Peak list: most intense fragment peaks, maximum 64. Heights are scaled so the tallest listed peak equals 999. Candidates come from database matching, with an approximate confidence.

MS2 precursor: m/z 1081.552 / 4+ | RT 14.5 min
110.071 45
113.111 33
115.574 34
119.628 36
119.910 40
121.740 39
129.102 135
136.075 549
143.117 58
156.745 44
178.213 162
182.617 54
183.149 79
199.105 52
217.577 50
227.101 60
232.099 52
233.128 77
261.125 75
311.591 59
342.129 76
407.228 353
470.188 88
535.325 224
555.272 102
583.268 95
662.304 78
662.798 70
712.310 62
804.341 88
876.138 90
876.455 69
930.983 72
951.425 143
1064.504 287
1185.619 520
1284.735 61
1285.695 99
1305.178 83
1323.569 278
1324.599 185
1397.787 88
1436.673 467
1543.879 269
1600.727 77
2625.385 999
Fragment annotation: 407.228 -> y3 +PYK, 535.325 -> y4 +K, 1543.879 -> y13, 2625.385 -> y22, 804.341 -> b7, 951.425 -> b8 +F, 1064.504 -> b9 +L, 1323.569 -> b12 +SDG, 662.304 -> b12^2+, 1436.673 -> b13 +L, 129.102 -> y1-18, 227.101 -> PE internal, 233.128 -> PY-28 internal, 261.125 -> PY internal, 342.129 -> PED internal, 470.188 -> PEDQ internal, 583.268 -> PEDQL internal, 712.310 -> PEDQLE internal, 110.071 -> imm. H, 136.075 -> imm. Y
Best match: VTSTDHYFLSDGLYVPEDQLENQKPLQLDVIMVKPYK
ID confidence: 90%
Chemical formula: C197H304N46O61S; Calculated monoisotopic mass: 4322.1821 Da; Backbone bonds with an ion: 9 of 36; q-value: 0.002; Precursor neutral mass: 4322.179 Da; Residues whose order the peaks leave open: V1-Y7, S10-G12, Y14-V15, P16-K24, P25-V33, P35-K37

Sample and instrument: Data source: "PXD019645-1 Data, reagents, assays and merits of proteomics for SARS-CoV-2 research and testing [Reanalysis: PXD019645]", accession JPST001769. The data also served to build spectral libraries for DIA and PRM assays of SARS-CoV-2 proteins. The protease used was trypsin. The experiment used Orbitrap Fusion Lumos as its mass spectrometer.